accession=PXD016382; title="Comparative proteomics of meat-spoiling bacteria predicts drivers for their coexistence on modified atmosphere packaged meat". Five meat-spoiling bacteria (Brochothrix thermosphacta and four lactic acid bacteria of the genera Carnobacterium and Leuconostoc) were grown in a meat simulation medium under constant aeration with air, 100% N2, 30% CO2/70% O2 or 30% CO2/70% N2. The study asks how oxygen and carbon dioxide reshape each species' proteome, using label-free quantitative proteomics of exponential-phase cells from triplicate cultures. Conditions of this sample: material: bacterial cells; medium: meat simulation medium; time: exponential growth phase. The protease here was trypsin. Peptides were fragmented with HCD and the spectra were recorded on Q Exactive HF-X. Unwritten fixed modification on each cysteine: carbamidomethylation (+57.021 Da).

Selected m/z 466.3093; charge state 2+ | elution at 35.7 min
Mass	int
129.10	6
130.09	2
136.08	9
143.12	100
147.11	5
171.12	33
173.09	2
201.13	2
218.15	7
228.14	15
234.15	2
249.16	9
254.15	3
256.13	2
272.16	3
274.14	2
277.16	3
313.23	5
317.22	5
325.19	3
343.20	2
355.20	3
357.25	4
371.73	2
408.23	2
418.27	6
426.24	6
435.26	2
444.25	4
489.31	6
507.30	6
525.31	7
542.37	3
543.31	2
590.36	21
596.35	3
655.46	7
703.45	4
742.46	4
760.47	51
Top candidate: YLIGKPLK
Confidence: 90%
Calculated mass: 930.5902 Da
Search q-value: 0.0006
Measured neutral mass: 930.604 Da
Fragment matches:
129.10,y1-18
130.09,y1-17
136.08,immonium Y
147.11,y1
249.16,a2
277.16,b2
357.25,y3
542.37,y5
655.46,y6